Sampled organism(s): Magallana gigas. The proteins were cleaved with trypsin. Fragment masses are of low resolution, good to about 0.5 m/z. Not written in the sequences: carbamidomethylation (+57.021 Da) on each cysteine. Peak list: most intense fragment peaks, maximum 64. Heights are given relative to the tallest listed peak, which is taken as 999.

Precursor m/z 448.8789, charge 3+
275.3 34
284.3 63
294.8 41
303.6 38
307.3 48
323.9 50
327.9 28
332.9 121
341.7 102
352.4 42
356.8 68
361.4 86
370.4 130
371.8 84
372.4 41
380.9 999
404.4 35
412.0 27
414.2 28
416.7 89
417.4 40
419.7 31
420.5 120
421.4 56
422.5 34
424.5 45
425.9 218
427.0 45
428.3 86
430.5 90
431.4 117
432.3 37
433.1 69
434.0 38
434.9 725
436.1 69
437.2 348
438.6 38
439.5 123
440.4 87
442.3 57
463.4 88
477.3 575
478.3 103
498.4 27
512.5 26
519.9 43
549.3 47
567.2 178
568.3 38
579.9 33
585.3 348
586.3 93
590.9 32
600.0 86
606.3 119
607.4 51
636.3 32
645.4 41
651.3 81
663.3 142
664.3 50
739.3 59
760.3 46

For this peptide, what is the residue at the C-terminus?
The residue is lysine (K).

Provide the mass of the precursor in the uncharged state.
M = (m/z − 1.00728) × 3 = 1343.615 Da.

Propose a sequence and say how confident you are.
SVHSSSPGEGICK
Confidence in the match: 0.99

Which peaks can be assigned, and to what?
b7^2 = 341.7; b8^2 = 370.4; y7-18^2 = 371.8; y7^2 = 380.9; b9-18^2 = 425.9; b9^2 = 434.9; b10^2 = 463.4; y4 = 477.3; y4+i = 478.3; b6-18 = 567.2; b6-18+i = 568.3; b6 = 585.3; b6+i = 586.3; b12^2 = 600.0; y5 = 606.3; y5+i = 607.4; y6 = 663.3; b8 = 739.3; y7 = 760.3

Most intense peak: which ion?
m/z 380.9: y7^2, the last 7 residues (PGEGICK), charge 2+.

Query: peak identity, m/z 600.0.
You are looking at b12^2 at m/z 600.0, which corresponds to the first 12 residues (SVHSSSPGEGIC), charge 2+.